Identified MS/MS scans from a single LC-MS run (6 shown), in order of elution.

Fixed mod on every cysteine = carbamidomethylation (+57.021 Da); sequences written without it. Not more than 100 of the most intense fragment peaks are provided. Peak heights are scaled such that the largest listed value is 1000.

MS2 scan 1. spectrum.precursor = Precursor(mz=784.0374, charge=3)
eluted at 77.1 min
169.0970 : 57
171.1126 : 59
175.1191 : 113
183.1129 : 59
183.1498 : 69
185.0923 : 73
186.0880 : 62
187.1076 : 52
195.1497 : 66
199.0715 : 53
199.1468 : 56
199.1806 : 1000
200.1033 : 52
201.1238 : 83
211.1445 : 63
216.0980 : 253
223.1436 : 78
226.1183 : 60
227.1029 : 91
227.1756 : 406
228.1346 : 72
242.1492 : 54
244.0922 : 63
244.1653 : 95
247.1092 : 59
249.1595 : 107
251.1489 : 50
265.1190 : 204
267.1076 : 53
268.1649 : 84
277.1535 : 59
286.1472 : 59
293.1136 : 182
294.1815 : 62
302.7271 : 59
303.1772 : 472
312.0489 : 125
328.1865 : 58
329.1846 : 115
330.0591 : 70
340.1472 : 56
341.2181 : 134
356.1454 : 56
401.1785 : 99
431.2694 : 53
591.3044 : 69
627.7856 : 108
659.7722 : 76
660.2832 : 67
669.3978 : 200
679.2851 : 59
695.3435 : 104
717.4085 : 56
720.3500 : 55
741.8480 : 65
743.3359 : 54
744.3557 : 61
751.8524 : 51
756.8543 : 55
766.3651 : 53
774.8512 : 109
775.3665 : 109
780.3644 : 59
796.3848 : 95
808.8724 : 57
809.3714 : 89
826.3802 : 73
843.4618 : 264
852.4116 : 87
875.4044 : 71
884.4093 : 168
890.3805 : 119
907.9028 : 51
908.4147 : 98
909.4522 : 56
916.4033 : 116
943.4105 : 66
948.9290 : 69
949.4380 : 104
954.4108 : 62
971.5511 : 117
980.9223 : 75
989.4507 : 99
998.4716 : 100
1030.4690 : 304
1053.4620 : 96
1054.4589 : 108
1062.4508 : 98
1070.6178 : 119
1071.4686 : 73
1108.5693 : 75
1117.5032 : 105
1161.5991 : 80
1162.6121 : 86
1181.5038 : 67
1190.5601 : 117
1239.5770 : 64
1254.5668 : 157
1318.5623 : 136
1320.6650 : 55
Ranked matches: {"LIYESQNAIHQVM(+15.99)QNM(+15.99)DQR": "99%"}
Annotated peaks:
y1: 175.1191
y2: 303.1772
y5: 679.2851
y5^2: 340.1472
y8: 1053.4620
y9: 1181.5038
y10: 1318.5623
y10^2: 659.7722
y12^2: 751.8524
y13^2: 808.8724
y15^2: 916.4033
y16^2: 980.9223
y17^2: 1062.4508
b2: 227.1756
y2-NH3: 286.1472
y3-NH3: 401.1785
y7-CH4SO: 890.3805
y8-CH4SO: 989.4507
y9-CH4SO: 1117.5032
y10-CH4SO: 1254.5668
y10-CH4SO^2: 627.7856
y12-NH3^2: 743.3359
y15-CH4SO^2: 884.4093
y15-NH3^2: 907.9028
y16-CH4SO^2: 948.9290
y17-CH4SO^2: 1030.4690
a2: 199.1806
y13^2 13C: 809.3714
y16-CH4SO^2 13C: 949.4380
y8 13C: 1054.4589

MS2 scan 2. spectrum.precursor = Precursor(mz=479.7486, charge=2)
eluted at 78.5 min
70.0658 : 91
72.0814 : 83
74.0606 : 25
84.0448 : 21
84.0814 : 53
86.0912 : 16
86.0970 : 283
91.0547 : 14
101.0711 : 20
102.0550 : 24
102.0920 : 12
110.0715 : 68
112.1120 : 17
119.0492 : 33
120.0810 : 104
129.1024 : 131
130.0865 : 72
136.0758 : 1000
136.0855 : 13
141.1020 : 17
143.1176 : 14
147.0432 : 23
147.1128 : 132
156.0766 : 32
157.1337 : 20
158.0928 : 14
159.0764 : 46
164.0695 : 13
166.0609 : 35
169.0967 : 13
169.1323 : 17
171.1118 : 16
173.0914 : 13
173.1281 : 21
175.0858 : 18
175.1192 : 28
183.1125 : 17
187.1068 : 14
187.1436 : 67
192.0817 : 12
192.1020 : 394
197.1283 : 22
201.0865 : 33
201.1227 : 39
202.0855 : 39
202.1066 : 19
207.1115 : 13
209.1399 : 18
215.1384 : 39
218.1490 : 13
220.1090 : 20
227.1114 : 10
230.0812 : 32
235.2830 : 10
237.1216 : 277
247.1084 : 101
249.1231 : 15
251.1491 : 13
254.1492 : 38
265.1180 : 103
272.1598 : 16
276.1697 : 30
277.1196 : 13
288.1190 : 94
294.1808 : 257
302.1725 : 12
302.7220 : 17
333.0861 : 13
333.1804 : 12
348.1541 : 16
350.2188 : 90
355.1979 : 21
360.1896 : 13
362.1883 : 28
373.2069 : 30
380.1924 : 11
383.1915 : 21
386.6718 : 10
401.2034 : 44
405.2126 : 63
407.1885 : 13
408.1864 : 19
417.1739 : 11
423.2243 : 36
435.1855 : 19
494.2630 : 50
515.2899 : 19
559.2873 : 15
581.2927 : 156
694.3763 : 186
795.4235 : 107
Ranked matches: {"YTLSAEFK": "99%"}
Annotated peaks:
y1: 147.1128
y2: 294.1808
y3: 423.2243
y4: 494.2630
y5: 581.2927
y6: 694.3763
y7: 795.4235
b2: 265.1180
y1-H2O: 129.1024
y1-NH3: 130.0865
y2-H2O: 276.1697
y3-H2O: 405.2126
b2-H2O: 247.1084
b3-H2O: 360.1896
a2: 237.1216
SA internal: 159.0764
AE-CO internal: 173.0914
LS-CO internal: 173.1281
LS-H2O internal: 183.1125
TL-CO internal: 187.1436
TL-H2O internal: 197.1283
AE internal: 201.0865
LS internal: 201.1227
TL internal: 215.1384
EF-CO internal: 249.1231
LSA-H2O internal: 254.1492
LSA internal: 272.1598
EF internal: 277.1196
SAE internal: 288.1190
TLS internal: 302.1725
AEF internal: 348.1541
TLSA internal: 373.2069
LSAE internal: 401.2034
SAEF internal: 435.1855
imm. T: 74.0606
imm. E-H2O: 84.0448
imm. K-NH3: 84.0814
imm. L/I: 86.0970
imm. E: 102.0550
imm. F: 120.0810
imm. Y: 136.0758

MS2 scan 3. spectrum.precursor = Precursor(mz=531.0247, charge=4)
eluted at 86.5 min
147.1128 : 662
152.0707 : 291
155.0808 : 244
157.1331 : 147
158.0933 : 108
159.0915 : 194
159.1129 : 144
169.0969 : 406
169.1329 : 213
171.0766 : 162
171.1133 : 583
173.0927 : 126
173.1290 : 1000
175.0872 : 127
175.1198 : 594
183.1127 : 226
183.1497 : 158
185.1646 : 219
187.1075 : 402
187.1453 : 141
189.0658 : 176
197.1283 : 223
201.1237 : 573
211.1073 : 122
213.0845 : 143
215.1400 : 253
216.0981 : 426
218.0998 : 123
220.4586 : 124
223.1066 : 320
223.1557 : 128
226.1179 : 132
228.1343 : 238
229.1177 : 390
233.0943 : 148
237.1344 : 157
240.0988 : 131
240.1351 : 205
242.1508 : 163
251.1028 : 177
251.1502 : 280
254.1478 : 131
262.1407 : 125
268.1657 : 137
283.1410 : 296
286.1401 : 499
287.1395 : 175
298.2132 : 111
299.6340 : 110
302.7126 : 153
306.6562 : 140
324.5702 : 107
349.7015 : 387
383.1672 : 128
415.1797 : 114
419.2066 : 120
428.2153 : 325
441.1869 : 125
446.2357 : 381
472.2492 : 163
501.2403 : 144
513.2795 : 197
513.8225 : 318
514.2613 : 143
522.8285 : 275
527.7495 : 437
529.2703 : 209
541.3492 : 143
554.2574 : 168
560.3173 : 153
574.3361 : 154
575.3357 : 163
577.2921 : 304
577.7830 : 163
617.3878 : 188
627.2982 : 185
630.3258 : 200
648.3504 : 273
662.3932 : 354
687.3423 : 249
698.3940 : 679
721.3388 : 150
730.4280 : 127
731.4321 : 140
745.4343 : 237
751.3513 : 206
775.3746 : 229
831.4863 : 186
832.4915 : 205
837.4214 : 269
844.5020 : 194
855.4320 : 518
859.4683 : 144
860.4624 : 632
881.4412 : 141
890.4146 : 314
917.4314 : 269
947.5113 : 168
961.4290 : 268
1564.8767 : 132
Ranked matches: {"VPGINGDTYVHIPAGTGSHTK": "99%"}
Annotated peaks:
y1: 147.1128
y4: 472.2492
y5: 529.2703
y6: 630.3258
y7: 687.3423
y9: 855.4320
y9^2: 428.2153
b2: 197.1283
b3: 254.1478
b9: 917.4314
b11^2: 577.2921
y6-H2O^2: 306.6562
y9-H2O: 837.4214
y9-H2O^2: 419.2066
a2: 169.1329

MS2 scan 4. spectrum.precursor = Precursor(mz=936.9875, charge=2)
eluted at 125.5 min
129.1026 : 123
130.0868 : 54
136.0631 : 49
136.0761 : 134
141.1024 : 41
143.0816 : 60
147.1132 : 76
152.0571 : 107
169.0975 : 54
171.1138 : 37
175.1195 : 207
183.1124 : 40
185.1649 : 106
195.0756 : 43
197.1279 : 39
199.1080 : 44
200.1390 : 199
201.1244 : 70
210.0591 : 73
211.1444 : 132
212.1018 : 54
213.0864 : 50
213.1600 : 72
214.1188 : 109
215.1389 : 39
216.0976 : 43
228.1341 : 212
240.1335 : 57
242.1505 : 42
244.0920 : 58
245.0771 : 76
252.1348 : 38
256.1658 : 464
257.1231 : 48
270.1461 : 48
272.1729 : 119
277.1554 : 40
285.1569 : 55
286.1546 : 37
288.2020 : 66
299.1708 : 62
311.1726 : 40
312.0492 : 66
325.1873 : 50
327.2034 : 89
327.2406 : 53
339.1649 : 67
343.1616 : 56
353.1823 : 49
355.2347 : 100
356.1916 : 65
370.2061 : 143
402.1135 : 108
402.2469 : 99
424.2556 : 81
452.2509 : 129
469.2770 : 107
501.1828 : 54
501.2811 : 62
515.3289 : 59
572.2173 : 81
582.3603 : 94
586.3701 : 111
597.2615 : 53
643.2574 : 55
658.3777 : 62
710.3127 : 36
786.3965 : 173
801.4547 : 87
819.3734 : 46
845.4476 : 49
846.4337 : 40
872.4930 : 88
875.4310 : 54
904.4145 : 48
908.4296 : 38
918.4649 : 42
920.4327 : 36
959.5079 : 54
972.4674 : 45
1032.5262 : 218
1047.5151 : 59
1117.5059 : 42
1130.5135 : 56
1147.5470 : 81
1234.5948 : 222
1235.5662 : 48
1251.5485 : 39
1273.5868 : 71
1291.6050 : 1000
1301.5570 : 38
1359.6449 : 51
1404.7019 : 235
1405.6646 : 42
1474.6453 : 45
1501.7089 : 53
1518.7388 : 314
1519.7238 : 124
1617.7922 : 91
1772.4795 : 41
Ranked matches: {"AAIVNIGSDCASQALNLR": "99%"}
Annotated peaks:
y1: 175.1195
y2: 288.2020
y3: 402.2469
y4: 515.3289
y5: 586.3701
y7: 801.4547
y8: 872.4930
y9: 1032.5262
y10: 1147.5470
y11: 1234.5948
y12: 1291.6050
y13: 1404.7019
y14: 1518.7388
y15: 1617.7922
b2: 143.0816
b3: 256.1658
b4: 355.2347
b5: 469.2770
b6: 582.3603
y10-NH3: 1130.5135
y12-H2O: 1273.5868
y14-NH3: 1501.7089
b5-NH3: 452.2509
a4: 327.2406
IG internal: 171.1138
IV-CO internal: 185.1649
NI-CO internal: 200.1390
IV internal: 213.1600
VN internal: 214.1188
SQ internal: 216.0976
NI internal: 228.1341
NIG internal: 285.1569
ALN internal: 299.1708
IVN internal: 327.2034

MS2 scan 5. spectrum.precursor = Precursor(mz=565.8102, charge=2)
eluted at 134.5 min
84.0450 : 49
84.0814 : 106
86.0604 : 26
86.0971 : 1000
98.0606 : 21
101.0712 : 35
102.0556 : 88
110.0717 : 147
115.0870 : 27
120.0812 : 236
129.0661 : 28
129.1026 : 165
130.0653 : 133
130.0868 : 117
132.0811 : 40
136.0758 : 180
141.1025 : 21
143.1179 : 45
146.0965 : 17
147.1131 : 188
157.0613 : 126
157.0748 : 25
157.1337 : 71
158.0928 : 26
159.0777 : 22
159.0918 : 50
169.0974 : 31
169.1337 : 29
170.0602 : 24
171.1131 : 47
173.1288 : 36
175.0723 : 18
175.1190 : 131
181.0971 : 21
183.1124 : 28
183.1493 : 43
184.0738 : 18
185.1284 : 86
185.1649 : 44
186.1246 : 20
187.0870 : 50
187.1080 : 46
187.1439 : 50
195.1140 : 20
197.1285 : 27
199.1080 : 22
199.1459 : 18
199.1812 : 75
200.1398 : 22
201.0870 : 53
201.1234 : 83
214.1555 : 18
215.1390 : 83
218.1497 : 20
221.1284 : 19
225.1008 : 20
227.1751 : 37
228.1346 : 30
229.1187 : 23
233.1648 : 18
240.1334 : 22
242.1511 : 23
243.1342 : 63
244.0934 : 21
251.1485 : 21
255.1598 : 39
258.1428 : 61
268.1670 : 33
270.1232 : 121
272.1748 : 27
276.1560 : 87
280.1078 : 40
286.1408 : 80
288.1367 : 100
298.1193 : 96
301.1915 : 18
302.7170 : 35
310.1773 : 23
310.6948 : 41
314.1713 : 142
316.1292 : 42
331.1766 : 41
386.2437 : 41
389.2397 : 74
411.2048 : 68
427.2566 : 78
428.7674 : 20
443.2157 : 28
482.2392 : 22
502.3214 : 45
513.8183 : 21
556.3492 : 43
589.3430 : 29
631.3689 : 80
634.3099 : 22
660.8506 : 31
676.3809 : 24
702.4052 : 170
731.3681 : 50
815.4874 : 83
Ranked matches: {"EWLAEIIEK": "99%"}
Annotated peaks:
y1: 147.1131
y2: 276.1560
y3: 389.2397
y4: 502.3214
y5: 631.3689
y6: 702.4052
y7: 815.4874
b2: 316.1292
y1-H2O: 129.1026
y1-NH3: 130.0868
y2-H2O: 258.1428
b2-H2O: 298.1193
b3-H2O: 411.2048
b4-H2O: 482.2392
a1: 102.0556
a2: 288.1367
LAE internal: 314.1713
LAEI internal: 427.2566
imm. E-H2O: 84.0450
imm. K-NH3: 84.0814
imm. L/I: 86.0971
imm. W: 159.0918

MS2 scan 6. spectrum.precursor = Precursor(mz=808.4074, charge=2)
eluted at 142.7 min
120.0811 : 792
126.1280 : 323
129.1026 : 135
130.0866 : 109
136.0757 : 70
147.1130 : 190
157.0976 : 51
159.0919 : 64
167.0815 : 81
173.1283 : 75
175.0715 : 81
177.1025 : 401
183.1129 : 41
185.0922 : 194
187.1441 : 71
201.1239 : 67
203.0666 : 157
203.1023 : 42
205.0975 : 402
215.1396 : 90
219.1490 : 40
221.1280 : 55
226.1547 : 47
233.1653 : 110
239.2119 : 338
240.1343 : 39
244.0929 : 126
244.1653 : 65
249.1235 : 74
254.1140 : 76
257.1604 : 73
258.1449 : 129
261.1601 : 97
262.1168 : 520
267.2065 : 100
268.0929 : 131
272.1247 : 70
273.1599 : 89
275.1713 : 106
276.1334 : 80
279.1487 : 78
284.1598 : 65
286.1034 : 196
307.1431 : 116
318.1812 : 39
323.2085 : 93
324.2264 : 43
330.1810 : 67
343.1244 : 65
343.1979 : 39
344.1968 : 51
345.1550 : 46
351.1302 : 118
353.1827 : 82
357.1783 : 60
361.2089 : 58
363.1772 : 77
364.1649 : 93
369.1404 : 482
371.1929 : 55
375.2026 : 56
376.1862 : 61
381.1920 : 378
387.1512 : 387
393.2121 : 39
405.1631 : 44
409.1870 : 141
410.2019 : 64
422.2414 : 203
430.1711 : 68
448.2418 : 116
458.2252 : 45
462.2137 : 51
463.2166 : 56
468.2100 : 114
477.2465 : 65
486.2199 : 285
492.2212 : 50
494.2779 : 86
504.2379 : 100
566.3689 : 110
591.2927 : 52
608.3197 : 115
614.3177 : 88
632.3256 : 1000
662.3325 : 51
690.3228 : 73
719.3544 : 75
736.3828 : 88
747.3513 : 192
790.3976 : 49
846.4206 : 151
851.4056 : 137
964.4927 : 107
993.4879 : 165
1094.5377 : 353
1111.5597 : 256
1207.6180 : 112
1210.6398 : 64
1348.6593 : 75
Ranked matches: {"GFGFITFVDPSSVDK": "99%"}
Annotated peaks:
y1: 147.1130
y3: 361.2089
y4: 448.2418
y6: 632.3256
y7: 747.3513
y8: 846.4206
y9: 993.4879
y10: 1094.5377
y11: 1207.6180
b2: 205.0975
b3: 262.1168
b4: 409.1870
y1-H2O: 129.1026
y1-NH3: 130.0866
y3-H2O: 343.1979
y6-H2O: 614.3177
a2: 177.1025
a4: 381.1920
PSS-H2O internal: 254.1140
PSS internal: 272.1247
GFI internal: 318.1812
PSSV internal: 371.1929
DPSS internal: 387.1512
TFVD internal: 463.2166
PSSVD internal: 486.2199
imm. F: 120.0811

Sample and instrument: Species listed for the study: Caenorhabditis elegans and Homo sapiens. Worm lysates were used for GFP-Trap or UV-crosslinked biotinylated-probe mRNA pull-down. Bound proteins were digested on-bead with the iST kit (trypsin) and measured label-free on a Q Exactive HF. The peptides come from proteins digested with trypsin. Acquired on Q Exactive HF with HCD.